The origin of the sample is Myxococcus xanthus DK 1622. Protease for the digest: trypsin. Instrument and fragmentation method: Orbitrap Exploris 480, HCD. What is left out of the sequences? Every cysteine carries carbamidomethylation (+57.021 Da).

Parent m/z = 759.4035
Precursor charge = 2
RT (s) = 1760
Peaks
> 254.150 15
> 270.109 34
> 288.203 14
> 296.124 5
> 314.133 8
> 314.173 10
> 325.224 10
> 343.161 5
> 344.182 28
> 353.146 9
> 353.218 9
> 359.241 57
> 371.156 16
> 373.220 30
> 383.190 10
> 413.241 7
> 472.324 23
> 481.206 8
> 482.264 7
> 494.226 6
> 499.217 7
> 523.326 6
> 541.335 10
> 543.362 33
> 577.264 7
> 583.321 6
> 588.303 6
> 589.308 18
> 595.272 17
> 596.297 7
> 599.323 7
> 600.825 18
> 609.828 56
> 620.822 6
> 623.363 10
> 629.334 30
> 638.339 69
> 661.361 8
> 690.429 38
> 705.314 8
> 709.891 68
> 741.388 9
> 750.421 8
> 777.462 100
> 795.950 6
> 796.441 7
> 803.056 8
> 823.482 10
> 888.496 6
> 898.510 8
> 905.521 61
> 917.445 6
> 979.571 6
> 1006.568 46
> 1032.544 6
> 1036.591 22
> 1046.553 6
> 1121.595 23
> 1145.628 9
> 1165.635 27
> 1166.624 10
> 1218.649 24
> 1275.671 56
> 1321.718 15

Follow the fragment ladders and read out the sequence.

The precursor ion (m/z 759.4035, charge 2+) has a neutral mass of 1516.792 Da.

y ions in order from the C-terminus, measured from water plus a proton (19.018):
y2 288.203: +269.185 = tentatively L/I + R, order unknown
y3 359.241: +71.038 = A
y4 472.324: +113.083 = L/I
y5 543.362: +71.038 = A
y6 690.429: +147.067 = F
y7 777.462: +87.033 = S
y8 905.521: +128.059 = Q
y9 1006.568: +101.047 = T
y10 1121.595: +115.027 = D
y11 1218.649: +97.054 = P
y12 1275.671: +57.022 = G
Remainder from the last y ion to MH+: 242.13 = tentatively E + L/I, or K + N, order unknown

Result: [gap 242.13]GPDTQSFALA[gap 269.185], incomplete where a mass is shown. L = Leu or Ile.

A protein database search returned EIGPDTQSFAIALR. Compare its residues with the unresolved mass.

242.13 Da is EI, whose residues add up to 242.127.
269.185 Da is LR, whose residues add up to 269.185.
Its calculated mass is 1516.789 Da, and the precursor gives 1516.792.

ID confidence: near certain, 99%
Peaks accounted for: 270.109 -> int. GPD; 288.203 -> y2; 296.124 -> int. PDT-H2O; 314.133 -> int. PDT; 359.241 -> y3; 371.156 -> int. GPDT; 383.190 -> int. IGPD; 472.324 -> y4; 494.226 -> b5-H2O; 543.362 -> y5; 595.272 -> b6-H2O; 600.825 -> y11-H2O^2; 609.828 -> y11^2; 629.334 -> y12-H2O^2; 638.339 -> y12^2; 690.429 -> y6; 777.462 -> y7; 888.496 -> y8-NH3; 905.521 -> y8; 1006.568 -> y9; 1121.595 -> y10; 1218.649 -> y11; 1275.671 -> y12